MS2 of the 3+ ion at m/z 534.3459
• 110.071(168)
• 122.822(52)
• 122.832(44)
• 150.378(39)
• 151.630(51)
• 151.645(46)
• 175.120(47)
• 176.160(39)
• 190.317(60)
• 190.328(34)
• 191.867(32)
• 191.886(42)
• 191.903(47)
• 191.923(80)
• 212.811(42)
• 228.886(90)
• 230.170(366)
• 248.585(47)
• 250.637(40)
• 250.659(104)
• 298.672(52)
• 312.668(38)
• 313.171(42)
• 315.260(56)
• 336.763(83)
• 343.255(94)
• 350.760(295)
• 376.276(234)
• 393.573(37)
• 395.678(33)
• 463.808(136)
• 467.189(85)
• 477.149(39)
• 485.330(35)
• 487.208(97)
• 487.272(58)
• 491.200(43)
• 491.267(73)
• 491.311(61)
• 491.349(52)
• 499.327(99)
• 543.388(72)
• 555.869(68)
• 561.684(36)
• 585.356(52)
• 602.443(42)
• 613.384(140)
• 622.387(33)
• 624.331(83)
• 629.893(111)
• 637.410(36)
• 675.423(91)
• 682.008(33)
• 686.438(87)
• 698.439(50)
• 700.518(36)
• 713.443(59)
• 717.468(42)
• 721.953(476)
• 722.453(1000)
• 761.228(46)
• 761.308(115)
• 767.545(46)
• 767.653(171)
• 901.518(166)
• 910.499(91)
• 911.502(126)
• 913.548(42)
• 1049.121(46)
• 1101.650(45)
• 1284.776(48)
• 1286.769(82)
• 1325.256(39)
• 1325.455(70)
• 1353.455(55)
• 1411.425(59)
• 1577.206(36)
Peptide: [TMT6plex]-IK[TMT6plex]PEALDK[TMT6plex] [almost certain]
Chemical formula: C65[13C]12H132N13[15N]3O19
Bond coverage: 6 of 7
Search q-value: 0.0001
From protein: PTS system mannose-specific EIIAB component (manX, A0A0D6U8M1)
Species: Lacticaseibacillus rhamnosus
Stretches of unproven order: P3-E4
What each peak is: 230.170: whole tag, 315.260: a1, 343.255: b1, 350.760: b2^2, 376.276: y1, 463.808: b4^2, 499.327: b5^2, 555.869: b6^2, 613.384: b7^2, 629.893: y7^2, 675.423: y4, 700.518: b2, 901.518: y6

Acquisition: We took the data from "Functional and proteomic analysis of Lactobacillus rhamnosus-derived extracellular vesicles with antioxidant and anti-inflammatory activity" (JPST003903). Source species: Lacticaseibacillus rhamnosus. Experimental condition: strain: BS-Pro-8 (KCTC 15876BP); material: bacterial vesicles (extracellular vesicles and cell-derived vesicles, pooled); method: TMT 6-plex, nano-LC C18, Orbitrap Exploris 480; tmt channels: extracellular vesicles and cell-derived vesicles. The protease used was trypsin. Method used for fragmentation: HCD.